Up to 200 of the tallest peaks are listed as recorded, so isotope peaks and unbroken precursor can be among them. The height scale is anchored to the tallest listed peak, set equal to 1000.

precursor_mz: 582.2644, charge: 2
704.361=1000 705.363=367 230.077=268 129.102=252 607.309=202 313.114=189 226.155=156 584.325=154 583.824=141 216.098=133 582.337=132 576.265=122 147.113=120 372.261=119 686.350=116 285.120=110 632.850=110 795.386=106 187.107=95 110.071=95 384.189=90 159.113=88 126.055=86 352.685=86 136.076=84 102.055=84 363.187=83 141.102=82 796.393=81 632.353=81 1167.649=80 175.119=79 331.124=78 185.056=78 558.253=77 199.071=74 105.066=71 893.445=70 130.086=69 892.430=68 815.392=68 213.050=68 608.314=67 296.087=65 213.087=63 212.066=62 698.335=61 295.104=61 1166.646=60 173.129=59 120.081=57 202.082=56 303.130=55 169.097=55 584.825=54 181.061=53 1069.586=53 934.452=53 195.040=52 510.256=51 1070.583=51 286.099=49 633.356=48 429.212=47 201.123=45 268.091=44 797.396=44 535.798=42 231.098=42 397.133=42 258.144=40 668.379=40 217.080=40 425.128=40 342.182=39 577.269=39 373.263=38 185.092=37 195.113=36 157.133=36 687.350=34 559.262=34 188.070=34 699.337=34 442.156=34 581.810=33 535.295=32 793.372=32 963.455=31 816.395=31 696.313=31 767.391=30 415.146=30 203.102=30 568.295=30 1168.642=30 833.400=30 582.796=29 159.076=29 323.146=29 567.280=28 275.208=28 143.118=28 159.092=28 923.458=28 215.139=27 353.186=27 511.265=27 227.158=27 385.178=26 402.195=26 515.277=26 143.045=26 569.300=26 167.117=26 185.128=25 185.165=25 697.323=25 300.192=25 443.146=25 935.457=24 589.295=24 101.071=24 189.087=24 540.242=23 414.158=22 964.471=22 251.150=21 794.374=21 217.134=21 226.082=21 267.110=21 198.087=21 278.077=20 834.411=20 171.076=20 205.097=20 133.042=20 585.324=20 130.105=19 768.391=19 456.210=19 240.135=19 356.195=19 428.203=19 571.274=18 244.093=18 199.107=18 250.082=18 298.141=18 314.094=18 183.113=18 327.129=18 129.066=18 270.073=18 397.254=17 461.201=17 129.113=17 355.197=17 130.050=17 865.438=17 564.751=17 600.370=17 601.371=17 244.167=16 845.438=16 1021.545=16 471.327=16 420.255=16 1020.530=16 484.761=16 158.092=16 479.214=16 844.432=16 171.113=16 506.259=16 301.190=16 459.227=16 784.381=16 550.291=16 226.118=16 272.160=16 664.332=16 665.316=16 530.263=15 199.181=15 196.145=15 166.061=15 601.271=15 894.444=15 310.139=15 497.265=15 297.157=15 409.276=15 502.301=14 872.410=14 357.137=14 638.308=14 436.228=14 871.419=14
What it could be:
  DNTEPPFSEK, probability 0.99
Modifications: none
Elemental formula: C50H74N12O20
Monoisotopic mass: 1162.5142 Da
Mass error: +0.0 ppm
Matched intensity: 39%
Cleavages seen: 7 of 9
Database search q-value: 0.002
Precursor neutral mass: 1162.514 Da
Stretches of unproven order: D1-N2, S8-E9
Peak labels: immonium E = 102.055, immonium F = 120.081, y1-H2O = 129.102, y1-NH3 = 130.086, y1 = 147.113, a2 = 202.082, b2-H2O = 212.066, b2-NH3 = 213.050, b2 = 230.077, y2-H2O = 258.144, a3 = 303.130, b3-H2O = 313.114, b3 = 331.124, internal-PPF = 342.182, y6++ = 352.685, y6++ 13C = 353.186, y3 = 363.187, internal-PPFS = 429.212, b4-H2O = 442.156, b4-NH3 = 443.146, internal-PFSE = 461.201, y4 = 510.256, internal-PPFSE = 558.253, internal-PPFSE 13C = 559.262, y5-H2O = 589.295, y5 = 607.309, y5 13C = 608.314, y6-H2O = 686.350, y6-H2O 13C = 687.350, y6 = 704.361, y6 13C = 705.363, y7-H2O = 815.392, y7-H2O 13C = 816.395, y7 = 833.400, y8 = 934.452, y8 13C = 935.457

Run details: Source species: Dreissena rostriformis bugensis. The sample: material: digestive gland. The sample was digested using trypsin. MS used: Q Exactive HF-X.